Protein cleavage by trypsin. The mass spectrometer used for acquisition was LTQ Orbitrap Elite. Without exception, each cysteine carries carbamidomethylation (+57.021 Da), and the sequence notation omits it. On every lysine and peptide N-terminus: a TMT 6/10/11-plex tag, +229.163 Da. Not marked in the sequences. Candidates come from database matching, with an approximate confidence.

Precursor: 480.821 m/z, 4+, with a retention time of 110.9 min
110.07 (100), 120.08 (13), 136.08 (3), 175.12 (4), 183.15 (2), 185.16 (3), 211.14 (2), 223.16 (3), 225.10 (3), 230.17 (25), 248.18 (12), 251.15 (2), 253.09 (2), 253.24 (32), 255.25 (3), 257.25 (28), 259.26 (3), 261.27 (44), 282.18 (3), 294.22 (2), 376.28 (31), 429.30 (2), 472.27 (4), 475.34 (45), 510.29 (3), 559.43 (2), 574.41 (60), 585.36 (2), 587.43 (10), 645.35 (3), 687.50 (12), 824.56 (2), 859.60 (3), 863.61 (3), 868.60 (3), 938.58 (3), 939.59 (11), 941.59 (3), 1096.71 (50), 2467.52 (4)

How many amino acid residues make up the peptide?
Residue count: 11.

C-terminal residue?
The residue is lysine (K).

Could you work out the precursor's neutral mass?
In daltons, 1919.255, from (m/z − 1.00728) × 4.

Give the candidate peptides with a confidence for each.
KPLALDHIVVK
Conf.: 99%

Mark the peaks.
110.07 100 imm H
120.08 13 ?
136.08 3 ?
175.12 4 ?
183.15 2 internal PL-28
185.16 3 ?
211.14 2 internal PL
223.16 3 internal HI-28
225.10 3 internal DH-28
230.17 25 whole tag
248.18 12 ?
251.15 2 internal HI
253.09 2 internal DH
253.24 32 ?
255.25 3 ?
257.25 28 ?
259.26 3 ?
261.27 44 ?
282.18 3 internal PLA
294.22 2 b1^2
376.28 31 y1
429.30 2 ?
472.27 4 ?
475.34 45 y2
510.29 3 internal PLALD
559.43 2 a1
574.41 60 y3
585.36 2 ?
587.43 10 b1
645.35 3 ?
687.50 12 y4
824.56 2 y5
859.60 3 ?
863.61 3 ?
868.60 3 b4
938.58 3 ?
939.59 11 y6
941.59 3 ?
1096.71 50 b6
2467.52 4 ?

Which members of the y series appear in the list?
y1, y2, y3, y4, y5 and y6.

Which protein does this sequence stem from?
Calponin-homology (CH) domain-containing protein (MGAL_10B049291, A0A8B6DES3), residues 2435 to 2445.